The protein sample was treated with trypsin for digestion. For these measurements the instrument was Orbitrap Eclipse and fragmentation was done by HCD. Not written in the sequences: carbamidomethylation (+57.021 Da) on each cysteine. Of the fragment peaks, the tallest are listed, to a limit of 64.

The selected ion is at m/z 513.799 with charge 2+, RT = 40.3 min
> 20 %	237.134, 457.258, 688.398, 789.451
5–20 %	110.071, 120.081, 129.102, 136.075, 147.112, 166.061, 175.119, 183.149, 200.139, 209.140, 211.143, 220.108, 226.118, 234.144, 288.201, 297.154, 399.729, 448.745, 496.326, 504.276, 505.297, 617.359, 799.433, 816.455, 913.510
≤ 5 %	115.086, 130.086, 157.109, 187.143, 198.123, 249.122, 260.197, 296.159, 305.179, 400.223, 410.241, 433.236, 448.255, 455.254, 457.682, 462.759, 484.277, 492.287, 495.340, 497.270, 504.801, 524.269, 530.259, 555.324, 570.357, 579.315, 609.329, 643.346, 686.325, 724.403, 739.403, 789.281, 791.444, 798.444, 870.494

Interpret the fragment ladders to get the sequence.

The precursor is at m/z 513.799, its charge is 2+, and its neutral mass is 1025.583 Da.

y ladder, starting at 19.018 for water plus a proton, read from the C-terminus:
y1 147.112: +128.094 = K
y2 234.144: +87.032 = S
y3 305.179: +71.035 = A
y4 433.236: +128.057 = Q
y5 504.276: +71.040 = A
y6 617.359: +113.083 = L/I
y7 688.398: +71.039 = A
y8 816.455: +128.057 = Q
y9 913.510: +97.055 = P
Final y -> MH+: 113.08 = L/I

b series from the N-terminal end, starting value H+ (1.007):
b2 211.143: +210.136 = possibly L/I + P
b4 410.241: +199.098 = possibly A + Q

This spectrum was matched to IPQAIAQASK, which has a computed mass of 1025.587 Da. The masses do not tell L from I, so that choice is not read from the ladders.

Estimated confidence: 0.99
Peak annotations: y1-H2O 129.102, y1-NH3 130.086, y1 147.112, a2 183.149, int(PQ-CO) 198.123, b2 211.143, int(PQ) 226.118, y2 234.144, int(PQA) 297.154, y3 305.179, y8-H2O++ 399.729, y8-NH3++ 400.223, b4 410.241, y4 433.236, y9-H2O++ 448.255, y9-NH3++ 448.745, y9++ 457.258, y5 504.276, y6 617.359, y7 688.398, y8-H2O 798.444, y8-NH3 799.433, y8 816.455, y9 913.510